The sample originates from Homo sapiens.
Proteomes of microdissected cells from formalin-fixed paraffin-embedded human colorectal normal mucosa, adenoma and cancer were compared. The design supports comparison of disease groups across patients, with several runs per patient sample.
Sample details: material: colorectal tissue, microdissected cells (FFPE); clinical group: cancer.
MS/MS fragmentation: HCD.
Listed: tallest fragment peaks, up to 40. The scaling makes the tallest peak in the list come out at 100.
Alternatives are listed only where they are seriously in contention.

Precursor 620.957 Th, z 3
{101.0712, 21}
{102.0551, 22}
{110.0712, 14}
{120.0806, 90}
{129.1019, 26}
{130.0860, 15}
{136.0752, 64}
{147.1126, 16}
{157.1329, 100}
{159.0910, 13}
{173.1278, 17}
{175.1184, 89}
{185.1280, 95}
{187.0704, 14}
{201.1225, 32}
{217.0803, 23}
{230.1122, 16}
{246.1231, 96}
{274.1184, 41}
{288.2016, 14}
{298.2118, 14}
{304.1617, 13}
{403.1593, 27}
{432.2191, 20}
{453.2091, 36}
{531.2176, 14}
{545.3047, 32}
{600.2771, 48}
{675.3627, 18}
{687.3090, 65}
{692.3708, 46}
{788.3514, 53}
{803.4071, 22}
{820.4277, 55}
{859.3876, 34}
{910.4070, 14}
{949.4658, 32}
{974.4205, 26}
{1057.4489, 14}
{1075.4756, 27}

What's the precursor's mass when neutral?
Neutral mass = 3 × (m/z − 1.00728) = 1859.849 Da.

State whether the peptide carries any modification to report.
No, there is none to report.

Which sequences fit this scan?
  ALLSGDTQTDATSFYDR, secure

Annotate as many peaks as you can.
y_1 at 175.1184, y_3 at 453.2091, y_4 at 600.2771, y_5 at 687.3090, y_6 at 788.3514, y_7 at 859.3876, y_8 at 974.4205, y_9 at 1075.4756, b_2 at 185.1280, b_3 at 298.2118, y_9-H2O at 1057.4489, a_2 at 157.1329, internal LS-CO at 173.1278, internal DA at 187.0704, internal LS at 201.1225, internal DT at 217.0803, internal TQ at 230.1122, imm. Q at 101.0712, imm. F at 120.0806, imm. Y at 136.0752

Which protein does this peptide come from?
Glucosidase 2 subunit beta (PRKCSH, P14314), residues 255 to 271.

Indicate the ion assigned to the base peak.
The signal at m/z 157.1329 is annotated a_2: the first 2 residues (AL), charge 1+, minus CO.